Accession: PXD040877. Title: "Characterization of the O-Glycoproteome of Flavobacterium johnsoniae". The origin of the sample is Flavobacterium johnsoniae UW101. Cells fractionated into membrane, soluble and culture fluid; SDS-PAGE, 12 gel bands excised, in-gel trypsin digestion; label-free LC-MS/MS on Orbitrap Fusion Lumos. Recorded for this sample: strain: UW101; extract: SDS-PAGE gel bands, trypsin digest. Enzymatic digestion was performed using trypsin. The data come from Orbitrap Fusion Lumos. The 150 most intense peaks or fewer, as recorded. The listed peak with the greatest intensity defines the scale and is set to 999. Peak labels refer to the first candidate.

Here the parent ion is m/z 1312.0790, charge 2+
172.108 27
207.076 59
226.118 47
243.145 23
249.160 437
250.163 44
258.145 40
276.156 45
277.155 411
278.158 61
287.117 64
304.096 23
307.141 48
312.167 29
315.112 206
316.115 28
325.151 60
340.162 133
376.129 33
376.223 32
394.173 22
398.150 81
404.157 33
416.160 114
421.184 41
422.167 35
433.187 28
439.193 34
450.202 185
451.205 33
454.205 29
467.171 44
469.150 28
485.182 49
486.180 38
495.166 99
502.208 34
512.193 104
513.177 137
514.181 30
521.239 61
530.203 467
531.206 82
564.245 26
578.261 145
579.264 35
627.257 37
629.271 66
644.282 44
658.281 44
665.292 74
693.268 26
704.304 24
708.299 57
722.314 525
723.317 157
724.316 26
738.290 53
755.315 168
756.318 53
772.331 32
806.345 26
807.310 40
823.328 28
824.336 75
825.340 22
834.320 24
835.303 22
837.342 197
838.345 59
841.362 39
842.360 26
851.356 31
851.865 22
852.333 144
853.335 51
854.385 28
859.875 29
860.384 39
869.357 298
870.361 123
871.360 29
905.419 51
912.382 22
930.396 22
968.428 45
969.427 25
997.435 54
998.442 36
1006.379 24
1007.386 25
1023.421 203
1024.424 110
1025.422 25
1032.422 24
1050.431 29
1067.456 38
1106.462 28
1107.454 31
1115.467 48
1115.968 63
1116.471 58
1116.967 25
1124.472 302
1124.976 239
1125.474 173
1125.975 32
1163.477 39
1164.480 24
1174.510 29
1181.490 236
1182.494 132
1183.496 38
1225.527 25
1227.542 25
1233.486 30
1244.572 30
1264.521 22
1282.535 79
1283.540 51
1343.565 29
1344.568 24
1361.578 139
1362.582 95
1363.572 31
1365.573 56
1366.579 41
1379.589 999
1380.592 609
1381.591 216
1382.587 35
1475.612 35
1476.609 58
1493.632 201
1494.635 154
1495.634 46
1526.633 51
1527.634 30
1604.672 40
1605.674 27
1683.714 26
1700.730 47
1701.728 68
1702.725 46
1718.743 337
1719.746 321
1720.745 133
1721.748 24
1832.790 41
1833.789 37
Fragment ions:
226.12  int. PQ
249.16  a2
250.16  a2 isotope
258.15  y2-H2O
276.16  y2
277.16  b2
278.16  b2 isotope
304.10  int. C[Propionamide]E
315.11  int. PGC[Carbamidomethyl]
316.12  int. PGC[Carbamidomethyl] isotope
340.16  int. NPQ
376.13  int. C[Carbamidomethyl]TN
376.22  b3
416.16  int. PGC[Carbamidomethyl]T
450.20  y3
451.21  y3 isotope
454.21  int. NPQN
521.24  y4
530.20  int. PGC[Carbamidomethyl]TN
531.21  int. PGC[Carbamidomethyl]TN isotope
578.26  y5
579.26  y5 isotope
627.26  int. PGC[Carbamidomethyl]TNP
658.28  int. PTGTWD
665.29  y6
704.30  y7-H2O
722.31  y7
723.32  y7 isotope
724.32  y7 2nd isotope
837.34  y8
838.35  y8 isotope
851.36  y16-NH3++
851.87  y16-NH3++ isotope
859.88  y16++
860.38  y16++ isotope
905.42  b8
1023.42  y9
1024.42  y9 isotope
1025.42  y9 2nd isotope
1106.46  y10-H2O
1115.47  y21-H2O++
1115.97  y21-H2O++ isotope
1116.47  y21-H2O++ 2nd isotope
1116.97  y21-H2O++ 3rd isotope
1124.47  y10
1125.47  y10 isotope
1163.48  y11-H2O
1164.48  y11-H2O isotope
1181.49  y11
1182.49  y11 isotope
1183.50  y11 2nd isotope
1227.54  b11-NH3
1244.57  b11
1264.52  y12-H2O
1282.54  y12
1283.54  y12 isotope
1361.58  y13-H2O
1362.58  y13-H2O isotope
1379.59  y13
1380.59  y13 isotope
1381.59  y13 2nd isotope
1382.59  y13 3rd isotope
1475.61  y14-H2O
1476.61  y14-NH3
1493.63  y14
1494.64  y14 isotope
1495.63  y14 2nd isotope
1604.67  y15-NH3
1605.67  y15-NH3 isotope
1700.73  y16-H2O
1701.73  y16-NH3
1702.73  y16-NH3 isotope
1718.74  y16
1719.75  y16 isotope
1720.75  y16 2nd isotope
1721.75  y16 3rd isotope
1832.79  y17
1833.79  y17 isotope
Top hit: YIVPGC[Carbamidomethyl]TNPQNPTGTWDGSGAC[Propionamide]EK
Certainty: fairly high, 90%
Next best: -
Modified residues: carbamidomethylation on C6 and propionamide on C22
Elemental formula: C111H167N31O39S2
Monoisotopic mass: 2622.1479 Da
Error: -1.7 ppm
Bond coverage: 17 of 23
Taxon: Flavobacterium johnsoniae
Stretches of unproven order: Y1-I2, P4-T7, P9-Q10, E23-K24